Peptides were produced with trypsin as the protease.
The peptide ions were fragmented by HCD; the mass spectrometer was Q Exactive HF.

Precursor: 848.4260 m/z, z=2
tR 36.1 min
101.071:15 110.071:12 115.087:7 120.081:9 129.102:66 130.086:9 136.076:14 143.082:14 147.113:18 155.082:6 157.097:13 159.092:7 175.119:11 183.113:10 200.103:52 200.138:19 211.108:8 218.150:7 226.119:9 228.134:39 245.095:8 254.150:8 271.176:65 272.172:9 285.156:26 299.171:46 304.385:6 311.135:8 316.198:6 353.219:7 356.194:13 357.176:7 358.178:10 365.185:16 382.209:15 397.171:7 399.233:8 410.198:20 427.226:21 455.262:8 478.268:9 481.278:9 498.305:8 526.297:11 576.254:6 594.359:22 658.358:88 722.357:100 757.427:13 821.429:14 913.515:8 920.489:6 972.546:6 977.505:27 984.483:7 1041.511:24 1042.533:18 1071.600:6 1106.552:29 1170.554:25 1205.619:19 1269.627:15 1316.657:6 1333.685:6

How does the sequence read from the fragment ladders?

Precursor m/z 848.4260, charge 2+, neutral mass 1694.837 Da.

y series from the C-terminal end, starting value H2O + H+ (19.018):
y1 147.113: +128.095 = K
y2 218.150: +71.037 = A
y3 365.185: +147.035 = M(+15.99)
y4 478.268: +113.083 = L/I
y6 722.357: +244.089 = perhaps D + E, or M(+15.99) + P (order unknown)
y7 821.429: +99.072 = V
y8 984.483: +163.054 = Y
y9 1041.511: +57.028 = G
y10 1170.554: +129.043 = E
y11 1269.627: +99.073 = V
Gap between the last y ion and the whole peptide (MH+): 426.22 = an unread stretch

Reading the b ions from the N-terminus, with a proton (1.007) as the start:
b2 143.082: +142.075 = maybe A + A
b3 200.103: +57.021 = G
b4 299.171: +99.068 = V
b5 427.226: +128.055 = Q
b6 526.297: +99.071 = V

So far the sequence reads [142.075]GVQVEGYV[244.089]LM(+15.99)AK, with masses in place of the unread parts. L is written for L/I.

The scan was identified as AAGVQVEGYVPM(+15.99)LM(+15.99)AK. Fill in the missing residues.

142.075 = AA (calculated 142.074)
244.089 = PM(+15.99) (calculated 244.088)
The peptide's calculated mass is 1694.837 Da.

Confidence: almost certain
Peak labels: 147.113 is y1, 218.150 is y2, 365.185 is y3, 478.268 is y4, 722.357 is y6, 821.429 is y7, 984.483 is y8, 1041.511 is y9, 1170.554 is y10, 1269.627 is y11, 143.082 is b2, 200.103 is b3, 299.171 is b4, 427.226 is b5, 526.297 is b6, 129.102 is y1-H2O, 130.086 is y1-NH3, 200.138 is y2-H2O, 658.358 is y6-CH4SO, 757.427 is y7-CH4SO, 920.489 is y8-CH4SO, 977.505 is y9-CH4SO, 1106.552 is y10-CH4SO, 1205.619 is y11-CH4SO, 1333.685 is y12-CH4SO, 410.198 is b5-NH3, 115.087 is a2, 271.176 is a4, 399.233 is a5, 498.305 is a6, 228.134 is int. AGV, 285.156 is int. GVQ, 356.194 is int. AGVQ, 357.176 is int. QVE, 358.178 is int. PM(+15.99)L, 576.254 is int. PM(+15.99)LM(+15.99)A, 101.071 is imm Q, 136.076 is imm Y